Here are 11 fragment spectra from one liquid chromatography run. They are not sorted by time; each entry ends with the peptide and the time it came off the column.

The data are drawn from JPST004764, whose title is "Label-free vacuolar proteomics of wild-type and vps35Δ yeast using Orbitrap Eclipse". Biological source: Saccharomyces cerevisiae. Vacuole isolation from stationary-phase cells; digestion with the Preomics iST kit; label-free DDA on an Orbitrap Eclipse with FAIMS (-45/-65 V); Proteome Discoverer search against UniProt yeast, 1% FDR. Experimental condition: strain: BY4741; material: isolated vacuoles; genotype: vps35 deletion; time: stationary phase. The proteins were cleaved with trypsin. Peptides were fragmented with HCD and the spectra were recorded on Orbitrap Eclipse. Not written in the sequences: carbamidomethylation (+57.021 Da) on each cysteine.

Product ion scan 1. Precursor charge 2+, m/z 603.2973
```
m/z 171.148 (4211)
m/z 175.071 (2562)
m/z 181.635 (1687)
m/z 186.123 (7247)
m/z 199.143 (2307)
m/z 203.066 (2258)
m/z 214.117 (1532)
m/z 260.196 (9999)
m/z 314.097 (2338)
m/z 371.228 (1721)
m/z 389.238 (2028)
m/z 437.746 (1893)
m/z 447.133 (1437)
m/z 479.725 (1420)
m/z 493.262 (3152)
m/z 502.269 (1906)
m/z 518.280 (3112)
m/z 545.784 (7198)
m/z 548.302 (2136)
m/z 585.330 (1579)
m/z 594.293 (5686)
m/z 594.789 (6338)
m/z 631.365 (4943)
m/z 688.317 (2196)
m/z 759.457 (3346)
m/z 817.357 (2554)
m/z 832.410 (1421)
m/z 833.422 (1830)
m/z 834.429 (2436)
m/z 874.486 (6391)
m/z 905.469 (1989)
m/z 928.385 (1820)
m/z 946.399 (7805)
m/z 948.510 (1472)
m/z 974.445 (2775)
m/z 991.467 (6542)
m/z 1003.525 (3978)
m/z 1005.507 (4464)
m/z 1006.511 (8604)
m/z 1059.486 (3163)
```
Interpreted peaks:
| m/z | ion |
|---|---|
| 260.20 | y2 |
| 389.24 | y3 |
| 518.28 | y4 |
| 631.37 | y5 |
| 759.46 | y6 |
| 874.49 | y7 |
| 437.75 | y7++ |
| 1003.53 | y8 |
| 502.27 | y8++ |
| 545.78 | y9++ |
| 203.07 | b2 |
| 447.13 | b4 |
| 688.32 | b6 |
| 817.36 | b7 |
| 946.40 | b8 |
| 1059.49 | b9 |
| 371.23 | y3-H2O |
| 493.26 | y8-H2O++ |
| 314.10 | b3-H2O |
| 928.39 | b8-H2O |
| 175.07 | a2 |
| 594.29 | precursor-H2O++ |
| 594.79 | precursor-NH3++ |
Candidate: DSEDKIEELK
How sure: 99%
Alternative assignments: none found
Elution time: 17.5 minutes

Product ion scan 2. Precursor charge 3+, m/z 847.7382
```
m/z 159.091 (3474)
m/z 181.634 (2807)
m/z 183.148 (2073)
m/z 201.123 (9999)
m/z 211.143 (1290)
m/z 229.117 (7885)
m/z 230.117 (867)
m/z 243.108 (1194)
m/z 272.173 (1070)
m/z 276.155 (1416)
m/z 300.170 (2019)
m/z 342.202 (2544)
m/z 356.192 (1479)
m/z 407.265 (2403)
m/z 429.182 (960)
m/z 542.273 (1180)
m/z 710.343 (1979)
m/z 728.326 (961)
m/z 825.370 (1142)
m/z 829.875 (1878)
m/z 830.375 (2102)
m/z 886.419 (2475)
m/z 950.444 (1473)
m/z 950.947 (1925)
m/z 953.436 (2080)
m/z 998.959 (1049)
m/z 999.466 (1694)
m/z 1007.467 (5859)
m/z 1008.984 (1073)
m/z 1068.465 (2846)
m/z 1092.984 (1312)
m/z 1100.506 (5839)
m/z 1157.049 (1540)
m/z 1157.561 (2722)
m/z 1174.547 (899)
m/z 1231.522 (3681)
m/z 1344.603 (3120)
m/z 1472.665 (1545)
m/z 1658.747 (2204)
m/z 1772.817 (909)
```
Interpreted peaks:
| m/z | ion |
|---|---|
| 276.16 | y2 |
| 710.34 | y5 |
| 825.37 | y6 |
| 953.44 | y7 |
| 1068.47 | y8 |
| 1231.52 | y9 |
| 1344.60 | y10 |
| 1472.67 | y11 |
| 1658.75 | y12 |
| 829.88 | y12++ |
| 886.42 | y13++ |
| 950.44 | y14++ |
| 1007.47 | y15++ |
| 1100.51 | y16++ |
| 1157.05 | y17++ |
| 229.12 | b2 |
| 342.20 | b3 |
| 728.33 | y11-NH3++ |
| 998.96 | y15-NH3++ |
| 201.12 | a2 |
| 243.11 | internal NQ |
| 272.17 | internal LW-CO |
| 300.17 | internal LW |
| 356.19 | internal NQL |
| 542.27 | internal LWNQ |
| 159.09 | W immonium |
| 830.38 | y12++ isotope |
| 950.95 | y14++ isotope |
| 999.47 | y15-NH3++ isotope |
Candidate: DLLWNQLWQLYDQDYRDEK
How sure: 99%
Alternative assignments: none found
Elution time: 62.9 minutes

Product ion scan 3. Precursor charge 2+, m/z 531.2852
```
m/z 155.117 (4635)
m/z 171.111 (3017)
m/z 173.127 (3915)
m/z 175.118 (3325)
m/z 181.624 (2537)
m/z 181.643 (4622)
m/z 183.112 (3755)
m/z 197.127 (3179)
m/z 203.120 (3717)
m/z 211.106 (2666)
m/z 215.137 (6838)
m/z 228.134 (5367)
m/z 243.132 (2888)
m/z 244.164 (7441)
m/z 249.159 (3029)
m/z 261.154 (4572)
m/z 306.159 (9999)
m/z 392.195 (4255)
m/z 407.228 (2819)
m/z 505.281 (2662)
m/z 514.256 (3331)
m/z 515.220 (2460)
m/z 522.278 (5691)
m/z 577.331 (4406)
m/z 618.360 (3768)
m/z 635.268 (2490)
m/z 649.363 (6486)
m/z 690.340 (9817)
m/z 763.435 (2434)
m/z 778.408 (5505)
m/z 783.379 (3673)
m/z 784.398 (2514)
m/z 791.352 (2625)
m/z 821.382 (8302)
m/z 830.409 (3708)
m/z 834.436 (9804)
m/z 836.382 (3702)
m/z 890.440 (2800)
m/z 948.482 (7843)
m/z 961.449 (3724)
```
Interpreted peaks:
| m/z | ion |
|---|---|
| 261.15 | y2 |
| 392.20 | y3 |
| 505.28 | y4 |
| 618.36 | y5 |
| 834.44 | y7 |
| 948.48 | y8 |
| 228.13 | b2 |
| 211.11 | b2-NH3 |
| 784.40 | b7-NH3 |
| 522.28 | precursor-H2O++ |
Candidate: LNSELLMNK
How sure: 99%
Alternative assignments: none found
Elution time: 27.6 minutes

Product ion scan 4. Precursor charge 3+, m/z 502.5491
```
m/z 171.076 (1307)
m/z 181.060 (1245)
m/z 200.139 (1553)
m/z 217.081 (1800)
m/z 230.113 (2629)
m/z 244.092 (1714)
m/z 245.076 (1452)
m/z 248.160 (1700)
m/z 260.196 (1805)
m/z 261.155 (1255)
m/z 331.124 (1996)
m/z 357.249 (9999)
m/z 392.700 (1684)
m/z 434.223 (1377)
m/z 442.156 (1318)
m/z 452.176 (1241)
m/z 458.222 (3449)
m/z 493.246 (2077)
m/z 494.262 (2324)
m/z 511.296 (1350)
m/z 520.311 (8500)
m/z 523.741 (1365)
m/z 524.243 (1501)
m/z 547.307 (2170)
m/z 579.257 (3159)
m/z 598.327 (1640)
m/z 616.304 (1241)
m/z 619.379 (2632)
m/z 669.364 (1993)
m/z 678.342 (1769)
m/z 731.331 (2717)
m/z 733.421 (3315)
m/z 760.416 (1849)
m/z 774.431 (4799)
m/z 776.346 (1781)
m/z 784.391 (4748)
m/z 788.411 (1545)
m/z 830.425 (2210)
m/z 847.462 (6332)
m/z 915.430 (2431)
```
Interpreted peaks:
| m/z | ion |
|---|---|
| 261.16 | y2 |
| 511.30 | y4 |
| 598.33 | y5 |
| 669.36 | y6 |
| 784.39 | y7 |
| 392.70 | y7++ |
| 915.43 | y8 |
| 458.22 | y8++ |
| 523.74 | y9++ |
| 217.08 | b2 |
| 579.26 | y10-NH3++ |
| 442.16 | b4-H2O |
| 331.12 | internal SDQ |
| 524.24 | y9++ isotope |
Candidate: ESDQMMDASHLNK
How sure: 99%
Alternative assignments: none found
Further peaks fit a co-eluting peptide: GTNNVYPIK, 2+, precursor 503.27. Ions: y2 260.20, y3 357.25, y4 520.31, y5 619.38, y6 733.42, y7 847.46
Elution time: 17.4 minutes

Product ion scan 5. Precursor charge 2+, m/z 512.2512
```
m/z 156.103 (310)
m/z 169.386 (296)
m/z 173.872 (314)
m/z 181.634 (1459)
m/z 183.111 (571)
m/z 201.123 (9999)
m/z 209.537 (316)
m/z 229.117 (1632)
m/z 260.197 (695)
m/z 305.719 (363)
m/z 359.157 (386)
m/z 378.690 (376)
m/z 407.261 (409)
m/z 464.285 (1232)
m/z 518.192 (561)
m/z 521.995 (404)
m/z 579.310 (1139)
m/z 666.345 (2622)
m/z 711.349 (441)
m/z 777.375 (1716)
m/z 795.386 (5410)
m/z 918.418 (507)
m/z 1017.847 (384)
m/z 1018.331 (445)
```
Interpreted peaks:
| m/z | ion |
|---|---|
| 260.20 | y2 |
| 407.26 | y3 |
| 464.29 | y4 |
| 579.31 | y5 |
| 666.35 | y6 |
| 795.39 | y7 |
| 229.12 | b2 |
| 777.38 | y7-H2O |
| 201.12 | a2 |
Candidate: DIESDGFIK
How sure: 99%
Alternative assignments: none found
Elution time: 31.9 minutes

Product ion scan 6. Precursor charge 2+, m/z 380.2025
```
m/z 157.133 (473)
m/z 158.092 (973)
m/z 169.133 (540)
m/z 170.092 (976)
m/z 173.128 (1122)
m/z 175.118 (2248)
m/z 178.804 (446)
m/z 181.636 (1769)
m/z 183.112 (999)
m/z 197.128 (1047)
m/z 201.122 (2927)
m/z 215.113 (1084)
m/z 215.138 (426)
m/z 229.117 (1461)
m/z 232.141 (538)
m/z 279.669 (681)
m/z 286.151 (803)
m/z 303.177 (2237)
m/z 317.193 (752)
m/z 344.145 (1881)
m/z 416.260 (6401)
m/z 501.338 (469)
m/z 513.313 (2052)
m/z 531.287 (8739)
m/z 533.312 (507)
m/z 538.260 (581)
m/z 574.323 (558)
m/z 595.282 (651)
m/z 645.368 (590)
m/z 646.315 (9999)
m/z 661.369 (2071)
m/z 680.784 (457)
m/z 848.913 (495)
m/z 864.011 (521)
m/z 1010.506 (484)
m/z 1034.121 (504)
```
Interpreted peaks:
| m/z | ion |
|---|---|
| 175.12 | y1 |
| 232.14 | y2 |
| 303.18 | y3 |
| 416.26 | y4 |
| 531.29 | y5 |
| 646.32 | y6 |
| 229.12 | b2 |
| 344.15 | b3 |
| 158.09 | y1-NH3 |
| 215.11 | y2-NH3 |
| 286.15 | y3-NH3 |
| 201.12 | a2 |
Candidate: IDDIAGR
How sure: 99%
Alternative assignments: none found
Elution time: 11.8 minutes

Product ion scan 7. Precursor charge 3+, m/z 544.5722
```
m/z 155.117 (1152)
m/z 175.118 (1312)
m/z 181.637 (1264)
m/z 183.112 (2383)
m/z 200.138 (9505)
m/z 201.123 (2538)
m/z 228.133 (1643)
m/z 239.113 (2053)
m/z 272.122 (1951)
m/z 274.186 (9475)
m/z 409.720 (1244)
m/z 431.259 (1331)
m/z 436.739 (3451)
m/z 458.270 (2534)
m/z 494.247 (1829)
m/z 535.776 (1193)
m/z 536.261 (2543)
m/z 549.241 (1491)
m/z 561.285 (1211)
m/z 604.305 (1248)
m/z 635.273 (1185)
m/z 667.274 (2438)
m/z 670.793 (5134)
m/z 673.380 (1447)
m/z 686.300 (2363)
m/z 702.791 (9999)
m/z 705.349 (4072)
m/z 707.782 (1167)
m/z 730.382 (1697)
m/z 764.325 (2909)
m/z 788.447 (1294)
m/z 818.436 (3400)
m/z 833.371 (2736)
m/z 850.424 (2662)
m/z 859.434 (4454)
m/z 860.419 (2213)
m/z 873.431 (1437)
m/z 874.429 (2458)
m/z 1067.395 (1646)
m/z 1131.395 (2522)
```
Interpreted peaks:
| m/z | ion |
|---|---|
| 175.12 | y1 |
| 274.19 | y2 |
| 549.24 | y4 |
| 686.30 | y5 |
| 833.37 | y6 |
| 667.27 | y10++ |
| 702.79 | y11++ |
| 228.13 | b2 |
| 635.27 | y10-CH4SO++ |
| 670.79 | y11-CH4SO++ |
| 200.14 | a2 |
Candidate: NLAEM[Oxidation]SHFHCDVR
How sure: 99%
Alternative assignments: none found
Elution time: 15.2 minutes

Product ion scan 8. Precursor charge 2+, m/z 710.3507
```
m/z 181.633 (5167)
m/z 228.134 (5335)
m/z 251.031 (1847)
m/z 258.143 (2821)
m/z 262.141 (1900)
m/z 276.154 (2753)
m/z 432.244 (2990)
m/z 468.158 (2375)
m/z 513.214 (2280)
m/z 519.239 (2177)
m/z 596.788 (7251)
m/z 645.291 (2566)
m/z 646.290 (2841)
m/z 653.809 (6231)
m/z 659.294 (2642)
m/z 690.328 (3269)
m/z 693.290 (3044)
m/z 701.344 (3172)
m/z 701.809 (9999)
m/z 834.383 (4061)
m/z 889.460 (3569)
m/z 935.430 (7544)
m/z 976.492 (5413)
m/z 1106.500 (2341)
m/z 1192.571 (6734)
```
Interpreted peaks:
| m/z | ion |
|---|---|
| 276.15 | y2 |
| 432.24 | y4 |
| 690.33 | y6 |
| 889.46 | y8 |
| 976.49 | y9 |
| 1192.57 | y11 |
| 596.79 | y11++ |
| 653.81 | y12++ |
| 228.13 | b2 |
| 258.14 | y2-H2O |
| 645.29 | y12-NH3++ |
| 701.34 | precursor-H2O++ |
Candidate: LNSESAKEEGVEK
How sure: 99%
Alternative assignments: none found
Elution time: 8.0 minutes

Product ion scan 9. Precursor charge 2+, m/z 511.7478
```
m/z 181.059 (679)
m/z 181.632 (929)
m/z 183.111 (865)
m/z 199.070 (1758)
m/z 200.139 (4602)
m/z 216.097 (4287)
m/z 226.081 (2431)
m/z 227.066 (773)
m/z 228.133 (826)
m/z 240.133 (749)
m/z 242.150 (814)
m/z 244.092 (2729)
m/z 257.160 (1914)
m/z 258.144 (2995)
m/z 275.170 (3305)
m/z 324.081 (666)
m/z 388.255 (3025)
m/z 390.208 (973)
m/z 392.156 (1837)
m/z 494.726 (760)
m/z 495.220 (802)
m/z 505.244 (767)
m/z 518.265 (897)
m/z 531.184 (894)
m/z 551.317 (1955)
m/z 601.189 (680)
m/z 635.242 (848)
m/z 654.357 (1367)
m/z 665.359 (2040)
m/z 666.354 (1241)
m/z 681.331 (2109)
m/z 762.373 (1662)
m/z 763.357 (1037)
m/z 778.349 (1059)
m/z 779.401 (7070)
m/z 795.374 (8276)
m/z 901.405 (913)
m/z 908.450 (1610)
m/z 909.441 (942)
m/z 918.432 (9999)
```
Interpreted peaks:
| m/z | ion |
|---|---|
| 275.17 | y2 |
| 388.26 | y3 |
| 551.32 | y4 |
| 665.36 | y5 |
| 779.40 | y6 |
| 390.21 | y6++ |
| 908.45 | y7 |
| 244.09 | b2 |
| 635.24 | b5 |
| 257.16 | y2-H2O |
| 258.14 | y2-NH3 |
| 762.37 | y6-NH3 |
| 226.08 | b2-H2O |
| 227.07 | b2-NH3 |
| 216.10 | a2 |
| 242.15 | internal IQ |
| 392.16 | internal NNY |
Candidate: NENNYIQK
How sure: 99%
Alternative assignments: none found
Elution time: 9.6 minutes

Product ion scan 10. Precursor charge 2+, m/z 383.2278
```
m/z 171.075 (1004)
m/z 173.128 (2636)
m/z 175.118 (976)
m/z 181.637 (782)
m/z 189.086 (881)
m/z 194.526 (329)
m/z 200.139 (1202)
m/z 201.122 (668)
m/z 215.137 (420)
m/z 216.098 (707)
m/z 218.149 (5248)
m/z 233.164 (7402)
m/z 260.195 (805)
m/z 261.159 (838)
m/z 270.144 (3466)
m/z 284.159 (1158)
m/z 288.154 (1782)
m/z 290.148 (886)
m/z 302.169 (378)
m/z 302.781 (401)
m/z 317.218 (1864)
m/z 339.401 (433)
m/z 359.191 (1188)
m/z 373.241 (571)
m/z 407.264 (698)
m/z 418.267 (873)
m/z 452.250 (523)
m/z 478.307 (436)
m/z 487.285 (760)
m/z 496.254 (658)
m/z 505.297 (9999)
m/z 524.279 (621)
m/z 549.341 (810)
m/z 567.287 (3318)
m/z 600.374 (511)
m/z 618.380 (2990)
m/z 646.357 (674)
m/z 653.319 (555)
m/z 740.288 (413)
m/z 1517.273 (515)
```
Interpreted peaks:
| m/z | ion |
|---|---|
| 218.15 | y2 |
| 317.22 | y3 |
| 418.27 | y4 |
| 505.30 | y5 |
| 618.38 | y6 |
| 261.16 | b2 |
| 200.14 | y2-H2O |
| 201.12 | y2-NH3 |
| 487.29 | y5-H2O |
| 600.37 | y6-H2O |
| 233.16 | a2 |
| 171.08 | internal ST-H2O |
| 189.09 | internal ST |
| 270.14 | internal STV-H2O |
| 284.16 | internal LST-H2O |
| 288.15 | internal STV |
| 302.17 | internal LST |
| 359.19 | internal STVA |
Candidate: FLSTVAK
How sure: 99%
Alternative assignments: none found
Elution time: 16.4 minutes

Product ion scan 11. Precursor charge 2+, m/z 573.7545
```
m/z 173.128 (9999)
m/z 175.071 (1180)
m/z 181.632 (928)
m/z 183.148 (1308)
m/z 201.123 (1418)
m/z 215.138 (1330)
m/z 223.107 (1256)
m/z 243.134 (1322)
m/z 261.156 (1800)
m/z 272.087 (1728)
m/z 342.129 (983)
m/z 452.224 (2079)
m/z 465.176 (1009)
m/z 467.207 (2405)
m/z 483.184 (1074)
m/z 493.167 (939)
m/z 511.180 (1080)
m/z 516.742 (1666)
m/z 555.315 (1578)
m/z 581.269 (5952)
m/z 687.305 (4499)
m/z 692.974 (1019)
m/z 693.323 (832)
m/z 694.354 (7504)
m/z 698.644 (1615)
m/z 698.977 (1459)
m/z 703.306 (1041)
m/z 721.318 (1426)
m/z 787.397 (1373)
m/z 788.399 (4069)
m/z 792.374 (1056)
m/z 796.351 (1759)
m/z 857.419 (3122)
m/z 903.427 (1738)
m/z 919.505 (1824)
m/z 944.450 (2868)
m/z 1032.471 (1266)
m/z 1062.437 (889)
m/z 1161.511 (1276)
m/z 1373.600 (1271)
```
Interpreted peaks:
| m/z | ion |
|---|---|
| 452.22 | y3 |
| 581.27 | y4 |
| 694.35 | y5 |
| 857.42 | y6 |
| 944.45 | y7 |
| 272.09 | b3-H2O |
| 175.07 | a2 |
Candidate: DSSYIEYNR
How sure: 99%
Alternative assignments: none found
Elution time: 22.5 minutes